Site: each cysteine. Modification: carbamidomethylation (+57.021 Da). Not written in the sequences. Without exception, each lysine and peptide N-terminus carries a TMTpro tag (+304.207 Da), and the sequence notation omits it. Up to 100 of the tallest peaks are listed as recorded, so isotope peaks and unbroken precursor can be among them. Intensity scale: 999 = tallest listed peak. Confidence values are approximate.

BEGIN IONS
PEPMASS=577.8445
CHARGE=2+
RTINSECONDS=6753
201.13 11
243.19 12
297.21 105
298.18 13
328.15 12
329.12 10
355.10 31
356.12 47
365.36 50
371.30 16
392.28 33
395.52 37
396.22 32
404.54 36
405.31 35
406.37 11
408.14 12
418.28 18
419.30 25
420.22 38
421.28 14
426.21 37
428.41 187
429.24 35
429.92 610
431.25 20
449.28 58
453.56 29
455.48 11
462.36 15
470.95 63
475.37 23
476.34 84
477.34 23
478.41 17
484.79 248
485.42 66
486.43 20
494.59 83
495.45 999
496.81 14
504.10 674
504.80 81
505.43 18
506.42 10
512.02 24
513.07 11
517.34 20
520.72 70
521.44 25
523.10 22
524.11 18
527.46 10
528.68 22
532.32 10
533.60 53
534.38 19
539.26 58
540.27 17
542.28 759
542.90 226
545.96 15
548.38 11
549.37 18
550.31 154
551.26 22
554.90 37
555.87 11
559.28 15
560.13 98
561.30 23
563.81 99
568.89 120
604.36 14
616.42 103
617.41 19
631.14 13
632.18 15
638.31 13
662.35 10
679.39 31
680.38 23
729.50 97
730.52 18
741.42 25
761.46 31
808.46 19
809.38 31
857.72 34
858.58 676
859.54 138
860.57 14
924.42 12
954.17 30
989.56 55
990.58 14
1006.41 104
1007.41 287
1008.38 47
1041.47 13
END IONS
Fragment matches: 297.21 -> y(2)+, 426.21 -> y(3)+, 539.26 -> y(4)+, 616.42 -> b(3)+, 729.50 -> b(4)+, 858.58 -> b(5)+, 989.56 -> b(6)+, 568.89 -> precursor-H2O++, 540.27 -> y(4)+ isotope, 617.41 -> b(3)+ isotope, 730.52 -> b(4)+ isotope, 859.54 -> b(5)+ isotope, 990.58 -> b(6)+ isotope
Best candidate: VLVLEMF
Probability: 0.85
Modified residues: only the fixed ones
Precursor mass error: +0.2 ppm
Bonds covered: 4 of 6
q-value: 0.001
Protein match: Laminin subunit beta-2 (LAMB2, P55268)
Position in protein: 724-730
Precursor neutral mass: 1153.674 Da
Order not fixed by the main ion series: V1-V3

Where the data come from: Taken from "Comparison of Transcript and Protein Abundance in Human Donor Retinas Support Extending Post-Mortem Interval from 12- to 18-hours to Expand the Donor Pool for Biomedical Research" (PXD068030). organism=Homo sapiens. Experimental condition: material: retina (macular punch inferior to fovea); mixed in multiplex: post-mortem interval 12 h and 18 h, 7 donors; fraction: high pH fraction 30% acetonitrile. The peptides come from proteins digested with trypsin. The mass spectrometer used was Orbitrap Eclipse, with CID as the fragmentation method. Fragment masses are of low resolution, good to about 0.5 m/z.